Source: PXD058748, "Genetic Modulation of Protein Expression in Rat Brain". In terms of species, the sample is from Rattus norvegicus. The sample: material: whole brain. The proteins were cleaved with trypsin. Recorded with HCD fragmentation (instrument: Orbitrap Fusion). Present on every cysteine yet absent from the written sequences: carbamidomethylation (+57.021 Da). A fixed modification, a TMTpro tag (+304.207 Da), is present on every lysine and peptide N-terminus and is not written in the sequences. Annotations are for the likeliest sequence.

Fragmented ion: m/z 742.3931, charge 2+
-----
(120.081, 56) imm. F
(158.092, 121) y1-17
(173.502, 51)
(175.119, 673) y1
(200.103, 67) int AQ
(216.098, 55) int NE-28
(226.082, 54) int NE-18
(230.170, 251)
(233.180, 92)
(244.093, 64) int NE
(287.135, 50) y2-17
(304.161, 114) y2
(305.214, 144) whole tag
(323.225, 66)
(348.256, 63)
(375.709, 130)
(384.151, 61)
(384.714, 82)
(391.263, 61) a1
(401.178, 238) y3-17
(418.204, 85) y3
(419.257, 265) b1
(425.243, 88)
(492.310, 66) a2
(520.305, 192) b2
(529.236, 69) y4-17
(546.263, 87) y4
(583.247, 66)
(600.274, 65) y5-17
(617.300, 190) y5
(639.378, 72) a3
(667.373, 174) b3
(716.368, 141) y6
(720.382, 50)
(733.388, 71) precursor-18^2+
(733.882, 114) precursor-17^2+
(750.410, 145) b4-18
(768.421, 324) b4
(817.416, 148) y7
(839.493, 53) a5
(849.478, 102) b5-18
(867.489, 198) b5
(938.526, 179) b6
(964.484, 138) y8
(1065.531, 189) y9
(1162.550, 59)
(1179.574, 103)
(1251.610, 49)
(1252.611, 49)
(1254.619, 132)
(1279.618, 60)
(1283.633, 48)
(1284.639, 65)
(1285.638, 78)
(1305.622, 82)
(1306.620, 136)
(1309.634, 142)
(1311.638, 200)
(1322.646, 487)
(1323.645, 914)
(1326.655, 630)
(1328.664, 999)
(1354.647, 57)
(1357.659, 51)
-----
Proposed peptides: {"NTFTVAQNER": "99%"}
Theoretical neutral mass: 1482.7751 Da
Intensity explained: 47%
Bond coverage: 9 of 9
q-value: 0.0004
Source protein: Sulfotransferase 1A1 (Sult1a1, P17988)
Position in protein: 262-271
Organism: Rattus norvegicus